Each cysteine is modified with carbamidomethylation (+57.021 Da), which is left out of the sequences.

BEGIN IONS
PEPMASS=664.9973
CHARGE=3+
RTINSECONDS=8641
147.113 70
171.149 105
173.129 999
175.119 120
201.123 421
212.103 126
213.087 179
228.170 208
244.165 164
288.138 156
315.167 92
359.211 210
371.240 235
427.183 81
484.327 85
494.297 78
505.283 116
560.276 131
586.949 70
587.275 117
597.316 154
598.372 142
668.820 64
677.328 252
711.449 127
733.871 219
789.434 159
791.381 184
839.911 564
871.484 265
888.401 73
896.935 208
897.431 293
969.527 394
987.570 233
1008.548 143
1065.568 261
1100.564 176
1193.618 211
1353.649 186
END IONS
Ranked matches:
#1 TVNPDICGAGHCINLPVR - confident, 99%
Chemical formula: C83H137N27O26S2
From protein: Latent-transforming growth factor beta-binding protein 1 (LTBP1, Q14766)
Protein's organism: Homo sapiens
Assignments: {"a2": 173.129, "y15 2+": 839.911, "b2": 201.123, "y16 2+ 13C": 897.431, "y7": 871.484, "y9": 1065.568, "y12 2+": 677.328, "y3": 371.240, "y13 2+": 733.871, "y11": 1193.618, "y16 2+": 896.935, "y12": 1353.649, "y14 2+": 791.381, "PD internal": 213.087, "y11 2+": 597.316, "y8": 1008.548, "y5": 598.372, "y15 3+": 560.276, "y6": 711.449, "NP internal": 212.103, "y1": 175.119, "b3": 315.167, "y4": 484.327, "y12-NH3 2+": 668.820}

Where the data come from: The specimen is from Homo sapiens. Experimental condition: material: peripheral blood mononuclear cell nuclear extract; treatment: none (nuclear proteome); extract: nuclear extract, FASP digest; method: label-free, UPS2 spike-in. Fragmentation mode: HCD.